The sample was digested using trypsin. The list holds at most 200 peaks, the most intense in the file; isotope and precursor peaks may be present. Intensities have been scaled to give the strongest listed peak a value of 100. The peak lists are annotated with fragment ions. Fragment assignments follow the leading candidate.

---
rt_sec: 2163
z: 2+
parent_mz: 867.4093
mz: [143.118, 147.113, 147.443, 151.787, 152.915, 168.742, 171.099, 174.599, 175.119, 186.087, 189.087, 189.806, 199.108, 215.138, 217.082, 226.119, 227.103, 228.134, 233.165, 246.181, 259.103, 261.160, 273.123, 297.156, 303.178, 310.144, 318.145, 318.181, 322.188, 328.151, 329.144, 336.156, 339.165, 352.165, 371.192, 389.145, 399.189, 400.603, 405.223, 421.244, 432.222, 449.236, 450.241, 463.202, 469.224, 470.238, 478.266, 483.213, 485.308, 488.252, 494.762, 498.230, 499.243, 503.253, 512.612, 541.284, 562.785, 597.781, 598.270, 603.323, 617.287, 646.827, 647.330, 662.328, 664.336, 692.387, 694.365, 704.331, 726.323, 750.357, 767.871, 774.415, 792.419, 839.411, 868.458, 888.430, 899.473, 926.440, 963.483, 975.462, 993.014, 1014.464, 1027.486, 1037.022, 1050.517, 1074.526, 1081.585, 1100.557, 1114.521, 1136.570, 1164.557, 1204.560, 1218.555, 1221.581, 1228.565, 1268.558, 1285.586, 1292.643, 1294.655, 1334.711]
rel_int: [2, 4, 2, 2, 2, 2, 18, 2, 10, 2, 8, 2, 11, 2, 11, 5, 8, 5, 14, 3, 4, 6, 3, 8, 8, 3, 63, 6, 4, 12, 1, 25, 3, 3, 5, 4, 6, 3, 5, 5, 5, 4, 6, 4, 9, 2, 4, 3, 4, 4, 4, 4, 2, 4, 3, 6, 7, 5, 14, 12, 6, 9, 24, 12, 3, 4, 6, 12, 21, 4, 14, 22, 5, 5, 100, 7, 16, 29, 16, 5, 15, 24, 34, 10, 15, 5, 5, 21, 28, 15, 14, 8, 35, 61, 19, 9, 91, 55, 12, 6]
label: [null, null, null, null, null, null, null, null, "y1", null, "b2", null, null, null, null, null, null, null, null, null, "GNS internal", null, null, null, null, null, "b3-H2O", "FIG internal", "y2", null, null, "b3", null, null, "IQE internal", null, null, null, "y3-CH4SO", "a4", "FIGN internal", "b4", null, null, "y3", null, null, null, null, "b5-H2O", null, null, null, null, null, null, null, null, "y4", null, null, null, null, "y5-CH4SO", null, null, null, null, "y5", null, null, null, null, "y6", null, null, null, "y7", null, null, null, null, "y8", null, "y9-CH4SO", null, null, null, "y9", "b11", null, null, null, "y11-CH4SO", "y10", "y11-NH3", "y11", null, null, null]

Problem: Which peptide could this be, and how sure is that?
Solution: {"STFIGNSTSIQEM[+15.9949]FR": 0.99}